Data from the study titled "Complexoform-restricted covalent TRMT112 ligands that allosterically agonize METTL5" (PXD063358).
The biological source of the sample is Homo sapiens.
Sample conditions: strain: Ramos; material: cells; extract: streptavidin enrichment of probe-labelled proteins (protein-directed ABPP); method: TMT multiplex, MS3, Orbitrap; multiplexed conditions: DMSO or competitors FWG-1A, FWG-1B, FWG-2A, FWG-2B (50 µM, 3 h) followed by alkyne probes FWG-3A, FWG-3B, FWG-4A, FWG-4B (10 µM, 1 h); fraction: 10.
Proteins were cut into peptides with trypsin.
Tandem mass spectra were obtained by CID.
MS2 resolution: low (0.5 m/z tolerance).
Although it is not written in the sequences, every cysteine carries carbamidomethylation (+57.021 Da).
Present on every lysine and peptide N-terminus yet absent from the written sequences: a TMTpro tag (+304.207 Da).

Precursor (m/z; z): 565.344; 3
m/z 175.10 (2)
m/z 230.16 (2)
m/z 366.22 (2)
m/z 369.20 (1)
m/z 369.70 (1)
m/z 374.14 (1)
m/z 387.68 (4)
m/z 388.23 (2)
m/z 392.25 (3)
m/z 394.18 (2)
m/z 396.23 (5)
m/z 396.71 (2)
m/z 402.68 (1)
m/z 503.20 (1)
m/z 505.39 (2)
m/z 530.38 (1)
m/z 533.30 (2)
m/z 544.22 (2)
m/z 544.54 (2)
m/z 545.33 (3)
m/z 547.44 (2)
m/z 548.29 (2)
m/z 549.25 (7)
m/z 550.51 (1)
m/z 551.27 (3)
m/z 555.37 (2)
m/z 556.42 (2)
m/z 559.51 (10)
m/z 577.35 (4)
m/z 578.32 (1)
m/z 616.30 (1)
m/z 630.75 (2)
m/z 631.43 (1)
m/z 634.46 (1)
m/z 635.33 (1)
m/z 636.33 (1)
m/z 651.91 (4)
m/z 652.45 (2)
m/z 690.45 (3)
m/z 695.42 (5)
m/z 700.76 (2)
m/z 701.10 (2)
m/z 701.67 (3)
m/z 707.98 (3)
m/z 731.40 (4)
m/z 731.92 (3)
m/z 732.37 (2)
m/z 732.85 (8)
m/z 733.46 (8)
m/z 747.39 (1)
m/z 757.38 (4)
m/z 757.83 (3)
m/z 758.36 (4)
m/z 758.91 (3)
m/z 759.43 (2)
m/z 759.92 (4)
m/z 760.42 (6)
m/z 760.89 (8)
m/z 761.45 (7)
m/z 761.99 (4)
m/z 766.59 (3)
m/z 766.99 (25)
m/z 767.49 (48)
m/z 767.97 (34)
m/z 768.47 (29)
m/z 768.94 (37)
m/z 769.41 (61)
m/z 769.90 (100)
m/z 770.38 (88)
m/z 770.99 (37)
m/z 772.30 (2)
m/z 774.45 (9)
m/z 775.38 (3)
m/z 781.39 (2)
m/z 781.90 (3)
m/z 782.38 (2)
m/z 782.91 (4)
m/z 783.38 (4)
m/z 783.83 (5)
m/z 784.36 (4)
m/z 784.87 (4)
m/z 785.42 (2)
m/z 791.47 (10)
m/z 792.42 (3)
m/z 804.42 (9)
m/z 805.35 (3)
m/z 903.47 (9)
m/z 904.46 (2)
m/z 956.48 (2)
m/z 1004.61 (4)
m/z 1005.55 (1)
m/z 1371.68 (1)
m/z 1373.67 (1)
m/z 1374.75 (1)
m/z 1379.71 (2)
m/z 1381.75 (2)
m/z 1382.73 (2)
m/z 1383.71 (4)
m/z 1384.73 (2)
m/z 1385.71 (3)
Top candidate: SANLGGVPSKR
Match probability: 0.90
Modified residues: only the fixed ones
Chemical formula: C61[13C]14H130N18[15N]4O21
Share of listed intensity explained: 11%
Organism: Homo sapiens
Measured neutral mass: 1693.010 Da
Termini: one end was not made by the enzyme
Fragment annotation:
ion	m/z
b1+	392.25
y4++	396.23
a3+	549.25
b3+	577.35
b3+ isotope	578.32
y10++	651.91
b4+	690.45
b10++	760.42
y4-NH3+	774.45
y4-NH3+ isotope	775.38
y4+	791.47
y4+ isotope	792.42
b6+	804.42
b6+ isotope	805.35
b7+	903.47
b7+ isotope	904.46
y7+	1004.61
y7+ isotope	1005.55